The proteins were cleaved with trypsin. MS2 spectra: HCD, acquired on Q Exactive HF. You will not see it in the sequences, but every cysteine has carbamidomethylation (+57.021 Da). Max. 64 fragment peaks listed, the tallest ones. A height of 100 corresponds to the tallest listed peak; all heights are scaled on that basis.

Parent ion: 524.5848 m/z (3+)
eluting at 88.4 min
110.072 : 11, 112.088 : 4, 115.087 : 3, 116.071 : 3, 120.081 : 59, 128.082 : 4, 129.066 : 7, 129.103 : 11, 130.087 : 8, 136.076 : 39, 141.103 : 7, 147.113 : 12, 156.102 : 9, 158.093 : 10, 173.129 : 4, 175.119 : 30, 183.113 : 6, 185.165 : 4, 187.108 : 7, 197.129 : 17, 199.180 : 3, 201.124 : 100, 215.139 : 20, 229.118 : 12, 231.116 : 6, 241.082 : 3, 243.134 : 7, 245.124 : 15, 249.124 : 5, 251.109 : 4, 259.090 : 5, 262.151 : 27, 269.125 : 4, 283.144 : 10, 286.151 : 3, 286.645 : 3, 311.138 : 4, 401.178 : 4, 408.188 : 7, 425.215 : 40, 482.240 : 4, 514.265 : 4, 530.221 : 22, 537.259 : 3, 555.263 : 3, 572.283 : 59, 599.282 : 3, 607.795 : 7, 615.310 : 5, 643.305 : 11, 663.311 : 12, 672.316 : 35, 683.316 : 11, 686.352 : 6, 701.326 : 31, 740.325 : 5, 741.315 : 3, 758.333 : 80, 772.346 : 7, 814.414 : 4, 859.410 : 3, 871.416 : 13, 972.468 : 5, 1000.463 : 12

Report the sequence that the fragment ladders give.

Precursor: m/z 524.5848; charge: 3+; neutral mass: 1570.733 Da.

y ions in order from the C-terminus, measured from water plus a proton (19.018):
y1 175.119: +156.101 = R
y2 262.151: +87.032 = S
y3 425.215: +163.064 = Y
y4 572.283: +147.068 = F
y5 701.326: +129.043 = E
y6 814.414: +113.088 = L/I
Subtracting the last y ion from MH+: 757.33 = residues not identified by this step

We read the b series from the N-terminus, starting from a proton (1.007):
b2 229.118: +228.111 = a gap that fits D + L/I, or E + V, or M + P (order open)
b4 514.265: +285.147 = a gap that fits E + R, or V + W (order open)
b5 643.305: +129.040 = E
b6 758.333: +115.028 = D
b7 871.416: +113.083 = L/I
b8 1000.463: +129.047 = E

The steps fix {228.111}{285.147}EDLEFYSR, where a mass stands for residues that they leave open. L is written for L/I.

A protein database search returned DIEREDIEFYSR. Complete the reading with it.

DI accounts for the 228.111 gap (calc. 228.111).
ER accounts for the 285.147 gap (calc. 285.144).
Total: 1570.726 Da calculated, 1570.733 Da from the precursor.

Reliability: 99%
Peak assignments: y1 = 175.119, y2 = 262.151, y3 = 425.215, y4 = 572.283, y4++ = 286.645, y5 = 701.326, y6 = 814.414, y9++ = 607.795, y10++ = 672.316, b2 = 229.118, b4 = 514.265, b5 = 643.305, b6 = 758.333, b7 = 871.416, b8 = 1000.463, y1-NH3 = 158.093, y2-NH3 = 245.124, y3-NH3 = 408.188, y4-NH3 = 555.263, y5-H2O = 683.316, y9-NH3++ = 599.282, y10-H2O++ = 663.311, b4-NH3++ = 249.124, b6-H2O = 740.325, a2 = 201.124, a5 = 615.310, a8 = 972.468, internal IE-CO = 215.139, internal IE = 243.134, internal FY-CO = 283.144, internal ER = 286.151, internal FY = 311.138, internal RED = 401.178, internal ERED = 530.221, imm(R-NH3) = 112.088, imm(F) = 120.081, imm(Y) = 136.076